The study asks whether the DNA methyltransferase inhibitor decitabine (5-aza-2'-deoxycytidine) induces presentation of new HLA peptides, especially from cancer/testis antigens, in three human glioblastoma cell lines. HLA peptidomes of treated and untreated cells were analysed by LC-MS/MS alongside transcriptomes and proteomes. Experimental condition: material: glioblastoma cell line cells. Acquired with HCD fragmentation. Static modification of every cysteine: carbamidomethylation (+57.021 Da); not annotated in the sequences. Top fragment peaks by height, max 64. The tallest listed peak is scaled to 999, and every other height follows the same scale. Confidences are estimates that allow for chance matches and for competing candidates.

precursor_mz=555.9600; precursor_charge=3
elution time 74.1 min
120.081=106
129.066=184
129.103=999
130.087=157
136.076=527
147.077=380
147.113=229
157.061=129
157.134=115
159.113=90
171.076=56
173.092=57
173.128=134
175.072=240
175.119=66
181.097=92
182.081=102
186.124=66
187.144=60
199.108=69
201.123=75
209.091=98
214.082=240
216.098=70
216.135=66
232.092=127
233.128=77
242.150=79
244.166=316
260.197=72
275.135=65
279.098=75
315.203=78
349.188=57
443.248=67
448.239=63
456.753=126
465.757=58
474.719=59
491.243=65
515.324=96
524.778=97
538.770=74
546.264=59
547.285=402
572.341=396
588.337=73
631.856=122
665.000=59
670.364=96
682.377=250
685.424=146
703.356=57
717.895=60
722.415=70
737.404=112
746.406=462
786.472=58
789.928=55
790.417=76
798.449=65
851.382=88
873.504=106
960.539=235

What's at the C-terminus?
Residue: lysine (K).

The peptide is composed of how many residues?
Residues: 18.

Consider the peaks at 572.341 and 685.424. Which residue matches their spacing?
Spacing 113.083 -> leucine or isoleucine (L/I), residue mass 113.084.

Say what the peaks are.
- y1, 147.113
- y2, 260.197
- y5, 515.324
- y6, 572.341
- y7, 685.424
- y8, 786.472
- y9, 873.504
- y10, 960.539
- y12^2+, 588.337
- y13^2+, 631.856
- y14^2+, 682.377
- y15^2+, 717.895
- y16^2+, 746.406
- y17^2+, 789.928
- b2, 175.072
- b3, 232.092
- y1-H2O, 129.103
- y1-NH3, 130.087
- y4-NH3^2+, 201.123
- y16-H2O^2+, 737.404
- b2-H2O, 157.061
- b3-H2O, 214.082
- b12-H2O^2+, 538.770
- a2, 147.077
- internal GA, 129.066
- internal AT, 173.092
- internal SGA, 216.098
- internal SK, 216.135

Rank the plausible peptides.
#1 SSGATSSKSSTLGPSALK [near certain]